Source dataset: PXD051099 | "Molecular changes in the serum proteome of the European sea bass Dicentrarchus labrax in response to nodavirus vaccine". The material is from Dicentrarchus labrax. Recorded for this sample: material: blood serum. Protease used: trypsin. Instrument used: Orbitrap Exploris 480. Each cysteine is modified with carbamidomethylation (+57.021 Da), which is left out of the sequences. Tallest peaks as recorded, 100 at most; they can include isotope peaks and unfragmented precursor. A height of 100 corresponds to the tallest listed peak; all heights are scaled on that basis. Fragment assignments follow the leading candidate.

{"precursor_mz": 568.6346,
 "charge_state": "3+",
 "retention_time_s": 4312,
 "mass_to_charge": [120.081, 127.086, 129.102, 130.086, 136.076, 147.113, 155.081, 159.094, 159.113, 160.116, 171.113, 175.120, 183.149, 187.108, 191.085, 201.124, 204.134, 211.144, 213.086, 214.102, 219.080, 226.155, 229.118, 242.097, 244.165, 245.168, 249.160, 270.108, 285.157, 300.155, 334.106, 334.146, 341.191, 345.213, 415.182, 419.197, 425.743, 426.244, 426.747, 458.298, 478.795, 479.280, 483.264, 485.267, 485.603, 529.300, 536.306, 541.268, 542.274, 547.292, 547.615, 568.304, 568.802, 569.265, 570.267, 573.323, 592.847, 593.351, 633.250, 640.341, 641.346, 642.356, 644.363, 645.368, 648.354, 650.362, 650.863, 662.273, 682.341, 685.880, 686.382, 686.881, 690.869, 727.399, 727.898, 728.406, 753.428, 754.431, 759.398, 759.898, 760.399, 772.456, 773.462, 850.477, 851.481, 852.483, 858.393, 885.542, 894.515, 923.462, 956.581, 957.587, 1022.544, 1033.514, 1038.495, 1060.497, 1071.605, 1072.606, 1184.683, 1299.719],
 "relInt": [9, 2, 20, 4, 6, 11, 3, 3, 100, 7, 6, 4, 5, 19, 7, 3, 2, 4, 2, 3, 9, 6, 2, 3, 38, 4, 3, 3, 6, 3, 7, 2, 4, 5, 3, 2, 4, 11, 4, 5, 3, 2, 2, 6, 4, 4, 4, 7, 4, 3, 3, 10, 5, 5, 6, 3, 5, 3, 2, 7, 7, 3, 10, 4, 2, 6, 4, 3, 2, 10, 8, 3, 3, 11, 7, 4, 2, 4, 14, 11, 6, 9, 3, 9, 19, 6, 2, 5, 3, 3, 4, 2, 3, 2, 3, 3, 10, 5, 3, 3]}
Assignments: 147.113 y1 +K, 244.165 y2 +P, 345.213 y3 +T, 458.298 y4 +I, 573.323 y5 +D, 644.363 y6 +A, 772.456 y7 +K, 885.542 y8 +L, 956.581 y9 +A, 478.795 y9(2+), 1071.605 y10 +D, 536.306 y10(2+), 1184.683 y11 +I, 592.847 y11(2+), 1299.719 y12 +D, 650.362 y12(2+), 685.880 y13(2+) +A, 759.398 y14(2+) +M[Oxidation], 187.108 b2 +SV, 334.146 b3 +M[Oxidation], 129.102 y1-H2O, 130.086 y1-NH3, 226.155 y2-H2O, 727.399 y14-CH4SO(2+), 159.113 a2, 191.085 internal-M[Oxidation]A-CO, 201.124 internal-DI-CO, 219.080 internal-M[Oxidation]A, 229.118 internal-DI, 300.155 internal-ADI, 334.106 internal-M[Oxidation]AD, 415.182 internal-ADID, 160.116 a2 iso1, 245.168 y2 iso1, 593.351 y11(2+) iso1, 645.368 y6 iso1, 650.863 y12(2+) iso1, 686.382 y13(2+) iso1, 686.881 y13(2+) iso2, 727.898 y14-CH4SO(2+) iso1, 728.406 y14-CH4SO(2+) iso2, 759.898 y14(2+) iso1, 760.399 y14(2+) iso2, 773.462 y7 iso1, 957.587 y9 iso1, 1072.606 y10 iso1
Candidate sequences:
1) SVM[Oxidation]ADIDALKADITPK 99%
Elemental formula: C73H126N18O26S | Matched intensity: 63% | Species: Dicentrarchus labrax | Precursor neutral mass: 1702.882 Da | Termini: one end was not made by the enzyme | Order not shown by the fragments: S1-V2